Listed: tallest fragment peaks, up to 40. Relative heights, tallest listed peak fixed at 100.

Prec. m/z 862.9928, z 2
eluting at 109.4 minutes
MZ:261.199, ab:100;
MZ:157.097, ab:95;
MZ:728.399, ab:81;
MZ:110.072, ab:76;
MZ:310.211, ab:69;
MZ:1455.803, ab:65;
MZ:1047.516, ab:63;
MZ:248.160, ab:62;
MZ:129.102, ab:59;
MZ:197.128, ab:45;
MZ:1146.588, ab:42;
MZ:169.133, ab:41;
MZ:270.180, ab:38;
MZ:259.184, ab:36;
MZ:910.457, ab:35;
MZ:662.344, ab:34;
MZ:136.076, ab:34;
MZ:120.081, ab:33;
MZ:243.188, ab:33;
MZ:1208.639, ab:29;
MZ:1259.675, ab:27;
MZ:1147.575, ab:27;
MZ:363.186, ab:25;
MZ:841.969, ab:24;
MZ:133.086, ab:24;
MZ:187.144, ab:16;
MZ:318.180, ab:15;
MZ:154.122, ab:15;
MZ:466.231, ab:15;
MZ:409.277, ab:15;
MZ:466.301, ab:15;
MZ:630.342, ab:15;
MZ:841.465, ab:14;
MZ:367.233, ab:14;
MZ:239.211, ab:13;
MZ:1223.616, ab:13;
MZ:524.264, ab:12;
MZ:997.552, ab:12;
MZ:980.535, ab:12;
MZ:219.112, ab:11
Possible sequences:
  (+43.01)-LLPVLVHTFWIDTK (confidence 99%)
Mods: carbamylation on the N-terminus | Chemical formula: C84H129N19O20 | Theoretical neutral mass: 1723.9661 Da | Error: +2.9 ppm | Intensity explained: 68% | Bonds covered: 10 of 13 | Taxon: Homo sapiens | Neutral mass: 1723.971 Da | Residues the ladder does not order: T8-F9, W10-I11, T13-K14
Peak assignments: 248.160: y2, 363.186: y3, 662.344: y5, 910.457: y7, 1047.516: y8, 524.264: y8 2+, 1146.588: y9, 1259.675: y10, 630.342: y10 2+, 1455.803: y12, 728.399: y12 2+, 157.097: b1, 270.180: b2, 367.233: b3, 466.301: b4, 129.102: a1, 169.133: PV-CO internal, 197.128: PV internal, 310.211: LPV internal, 409.277: PVLV internal, 110.072: immonium H, 120.081: immonium F

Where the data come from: The sample is from Homo sapiens. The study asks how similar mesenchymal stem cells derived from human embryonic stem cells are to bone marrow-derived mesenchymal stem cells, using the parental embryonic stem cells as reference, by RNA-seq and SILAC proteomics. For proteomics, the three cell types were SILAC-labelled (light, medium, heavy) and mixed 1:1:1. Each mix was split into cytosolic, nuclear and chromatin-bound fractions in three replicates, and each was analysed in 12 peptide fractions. Sample details: material: cultured cells; method: SILAC triplex (light, medium, heavy), Q Exactive HCD DDA; mixed cell types: embryonic stem cells, embryonic stem cell-derived MSC, bone marrow-derived MSC; extract: chromatin-bound protein fraction; fraction: 8. Proteolysis was carried out with trypsin. The spectra were recorded with HCD fragmentation.